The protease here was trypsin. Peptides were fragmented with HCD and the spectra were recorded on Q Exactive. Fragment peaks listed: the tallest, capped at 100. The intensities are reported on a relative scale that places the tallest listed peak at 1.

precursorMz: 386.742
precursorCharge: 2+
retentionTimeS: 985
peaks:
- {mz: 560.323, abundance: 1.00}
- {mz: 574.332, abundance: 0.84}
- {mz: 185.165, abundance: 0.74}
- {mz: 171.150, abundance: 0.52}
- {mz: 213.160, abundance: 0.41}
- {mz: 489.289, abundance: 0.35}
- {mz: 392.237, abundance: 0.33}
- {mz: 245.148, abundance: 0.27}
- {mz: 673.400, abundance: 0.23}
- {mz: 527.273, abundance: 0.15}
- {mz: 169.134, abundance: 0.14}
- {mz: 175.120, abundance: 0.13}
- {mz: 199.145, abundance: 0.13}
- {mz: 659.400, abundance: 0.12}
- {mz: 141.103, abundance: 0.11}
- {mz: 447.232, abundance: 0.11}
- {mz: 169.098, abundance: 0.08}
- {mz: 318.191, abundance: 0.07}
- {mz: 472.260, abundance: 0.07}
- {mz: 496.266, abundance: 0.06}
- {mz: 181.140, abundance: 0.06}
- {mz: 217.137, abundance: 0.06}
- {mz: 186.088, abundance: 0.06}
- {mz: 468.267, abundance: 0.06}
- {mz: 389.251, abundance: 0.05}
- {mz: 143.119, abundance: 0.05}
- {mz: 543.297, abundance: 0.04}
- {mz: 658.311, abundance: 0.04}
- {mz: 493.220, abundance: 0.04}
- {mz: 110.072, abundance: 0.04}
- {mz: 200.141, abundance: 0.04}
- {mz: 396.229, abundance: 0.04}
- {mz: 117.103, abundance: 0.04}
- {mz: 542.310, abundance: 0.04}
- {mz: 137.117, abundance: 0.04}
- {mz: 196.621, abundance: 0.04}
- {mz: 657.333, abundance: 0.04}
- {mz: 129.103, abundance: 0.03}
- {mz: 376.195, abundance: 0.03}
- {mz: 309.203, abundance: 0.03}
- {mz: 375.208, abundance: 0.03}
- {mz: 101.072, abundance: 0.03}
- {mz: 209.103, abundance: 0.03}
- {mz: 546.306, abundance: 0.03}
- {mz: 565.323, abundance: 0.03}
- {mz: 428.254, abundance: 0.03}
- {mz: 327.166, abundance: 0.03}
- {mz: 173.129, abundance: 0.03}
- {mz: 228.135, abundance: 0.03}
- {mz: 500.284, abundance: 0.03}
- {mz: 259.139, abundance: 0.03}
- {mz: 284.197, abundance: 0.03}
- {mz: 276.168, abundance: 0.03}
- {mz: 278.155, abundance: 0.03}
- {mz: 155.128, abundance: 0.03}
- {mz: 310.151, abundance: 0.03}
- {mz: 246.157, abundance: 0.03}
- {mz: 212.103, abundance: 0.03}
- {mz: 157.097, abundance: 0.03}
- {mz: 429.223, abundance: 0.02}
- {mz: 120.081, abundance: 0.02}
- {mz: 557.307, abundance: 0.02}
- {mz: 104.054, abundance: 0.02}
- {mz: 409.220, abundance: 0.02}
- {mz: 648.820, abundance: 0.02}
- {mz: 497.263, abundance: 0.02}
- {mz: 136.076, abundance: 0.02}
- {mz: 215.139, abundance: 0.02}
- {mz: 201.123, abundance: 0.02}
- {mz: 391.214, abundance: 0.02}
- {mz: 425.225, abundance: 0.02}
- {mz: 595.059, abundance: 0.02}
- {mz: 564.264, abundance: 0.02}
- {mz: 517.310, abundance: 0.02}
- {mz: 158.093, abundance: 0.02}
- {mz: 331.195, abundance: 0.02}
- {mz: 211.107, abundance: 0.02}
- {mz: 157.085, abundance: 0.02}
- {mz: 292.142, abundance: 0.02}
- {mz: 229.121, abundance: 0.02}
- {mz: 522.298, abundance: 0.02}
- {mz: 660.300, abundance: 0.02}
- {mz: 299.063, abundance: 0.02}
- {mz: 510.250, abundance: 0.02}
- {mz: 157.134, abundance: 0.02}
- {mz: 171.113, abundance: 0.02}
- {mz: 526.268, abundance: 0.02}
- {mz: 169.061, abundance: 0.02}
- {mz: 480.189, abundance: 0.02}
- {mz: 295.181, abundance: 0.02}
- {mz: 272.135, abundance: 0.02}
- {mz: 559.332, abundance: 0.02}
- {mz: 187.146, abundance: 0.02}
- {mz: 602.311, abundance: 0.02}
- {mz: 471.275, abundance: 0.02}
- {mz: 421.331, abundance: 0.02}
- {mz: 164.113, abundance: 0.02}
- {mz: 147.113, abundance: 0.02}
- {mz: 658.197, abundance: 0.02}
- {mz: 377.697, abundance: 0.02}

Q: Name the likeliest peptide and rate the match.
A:
* IVAPPGGR(+6) | 0.99

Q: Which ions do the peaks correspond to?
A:
internal AP-CO 141.103
internal VA-CO 143.119
y(1)-NH3 164.113
internal AP 169.098
internal VA 171.113
y(1) 181.140
a(2) 185.165
y(4)++ 196.621
internal PGG 212.103
b(2) 213.160
y(5)++ 245.148
y(3)-NH3 278.155
b(3) 284.197
y(3) 295.181
y(4)-NH3 375.208
y(4) 392.237
y(5)-NH3 472.260
y(5) 489.289
b(6)-H2O 517.310
y(6)-NH3 543.297
y(6) 560.323
b(7)-H2O 574.332
y(7) 659.400

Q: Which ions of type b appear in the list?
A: b2 and b3.

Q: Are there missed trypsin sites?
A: None were missed.